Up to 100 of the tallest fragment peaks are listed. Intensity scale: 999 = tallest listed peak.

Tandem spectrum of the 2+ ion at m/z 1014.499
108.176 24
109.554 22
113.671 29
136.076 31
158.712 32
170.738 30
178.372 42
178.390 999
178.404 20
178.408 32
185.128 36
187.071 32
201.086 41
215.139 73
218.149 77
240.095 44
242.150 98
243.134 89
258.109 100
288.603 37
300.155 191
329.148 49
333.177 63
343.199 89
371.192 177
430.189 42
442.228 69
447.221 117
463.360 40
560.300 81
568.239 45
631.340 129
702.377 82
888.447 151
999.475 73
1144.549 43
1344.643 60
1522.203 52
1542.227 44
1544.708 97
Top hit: LEGAIAEAEQQGEAALNDAK [0.99]
Mods: none
Explained intensity: 54%
Bond coverage: 13 of 19
From protein: Keratin, type II cuticular Hb2 (KRT82, Q9NSB4)
Location: 360-379
Organism: Homo sapiens
Residues the ladder does not order: L1-E2, A6-E7, A8-E9, G12-E13, A19-K20
Annotation: 185.128 is internal-AI, 187.071 is internal-EG, 201.086 is internal-AE, 215.139 is a2, 218.149 is y2, 242.150 is internal-GAI, 243.134 is b2, 258.109 is internal-EQ, 300.155 is b3, 333.177 is y3, 343.199 is a4, 371.192 is b4, 430.189 is y4-NH3, 447.221 is y4, 560.300 is y5, 631.340 is y6, 702.377 is y7, 888.447 is y9, 999.475 is y10-NH3, 1144.549 is y11, 1344.643 is y13, 1544.708 is y15

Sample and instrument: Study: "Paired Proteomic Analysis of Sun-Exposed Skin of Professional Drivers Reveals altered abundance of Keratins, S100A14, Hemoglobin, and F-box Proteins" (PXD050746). This one is from Homo sapiens. Sample details: material: facial skin (microdermabrasion sample). The peptides result from digestion with trypsin. Fragmentation was carried out by HCD, with Orbitrap Fusion Lumos as the instrument.